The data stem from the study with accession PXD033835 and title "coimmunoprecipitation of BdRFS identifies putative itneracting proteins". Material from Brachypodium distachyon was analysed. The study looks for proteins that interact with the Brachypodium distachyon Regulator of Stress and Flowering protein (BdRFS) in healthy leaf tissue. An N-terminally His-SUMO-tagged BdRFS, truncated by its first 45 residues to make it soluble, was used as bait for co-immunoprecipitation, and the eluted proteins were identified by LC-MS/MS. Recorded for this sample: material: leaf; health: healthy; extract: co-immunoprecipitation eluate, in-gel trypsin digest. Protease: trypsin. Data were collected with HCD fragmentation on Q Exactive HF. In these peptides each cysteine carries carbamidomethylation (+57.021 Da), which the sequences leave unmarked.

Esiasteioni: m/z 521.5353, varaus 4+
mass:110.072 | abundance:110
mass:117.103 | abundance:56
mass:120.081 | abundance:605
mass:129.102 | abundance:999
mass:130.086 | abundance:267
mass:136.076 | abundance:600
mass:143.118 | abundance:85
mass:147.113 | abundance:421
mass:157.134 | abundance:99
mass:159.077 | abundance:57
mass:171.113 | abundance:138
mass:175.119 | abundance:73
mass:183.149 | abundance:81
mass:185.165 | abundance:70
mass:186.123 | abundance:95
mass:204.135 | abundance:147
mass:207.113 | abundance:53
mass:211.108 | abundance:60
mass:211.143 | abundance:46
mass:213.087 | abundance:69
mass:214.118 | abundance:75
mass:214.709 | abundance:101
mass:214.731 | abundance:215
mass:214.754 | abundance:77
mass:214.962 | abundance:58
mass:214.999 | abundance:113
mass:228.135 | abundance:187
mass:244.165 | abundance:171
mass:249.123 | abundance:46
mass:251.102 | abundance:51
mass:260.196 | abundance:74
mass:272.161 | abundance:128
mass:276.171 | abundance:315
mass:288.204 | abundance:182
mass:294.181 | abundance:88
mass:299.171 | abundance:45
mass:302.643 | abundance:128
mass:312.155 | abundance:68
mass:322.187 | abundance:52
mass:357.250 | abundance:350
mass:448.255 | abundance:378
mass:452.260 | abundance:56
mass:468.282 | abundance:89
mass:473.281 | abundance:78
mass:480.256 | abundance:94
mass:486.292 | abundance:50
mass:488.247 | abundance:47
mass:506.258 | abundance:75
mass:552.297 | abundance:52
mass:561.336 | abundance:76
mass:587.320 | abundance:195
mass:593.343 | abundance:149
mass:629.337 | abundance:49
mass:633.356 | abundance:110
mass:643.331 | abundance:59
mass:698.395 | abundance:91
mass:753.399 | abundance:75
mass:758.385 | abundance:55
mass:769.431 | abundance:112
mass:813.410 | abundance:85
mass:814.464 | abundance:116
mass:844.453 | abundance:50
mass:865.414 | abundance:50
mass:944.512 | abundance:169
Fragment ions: y_1 (147.113) | y_2 (260.196) | y_3 (357.250) | y_4 (486.292) | y_5 (633.356) | y_8 (944.512) | b_2 (276.171) | b_4 (506.258) | y_1-H2O (129.102) | y_1-NH3 (130.086) | y_4-H2O (468.282) | b_4-H2O (488.247) | b_5-H2O (587.320) | b_7-H2O (865.414) | internal PDV (312.155) | F immonium (120.081) | Y immonium (136.076)
Likeliest peptide: FKTEVYDKKPDVFEPLK
Est. probability: 0.99
Could also be: none
Matched intensity: 50%
Bond coverage: 8 of 16
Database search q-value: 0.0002
Protein: Carbonic anhydrase (LOC100834303, A0A0Q3GCH7)
Location: 89-105
Precursor neutral mass: 2082.112 Da
Residues whose order the peaks leave open: F1-K2, T3-E4, V5-K9, P10-V12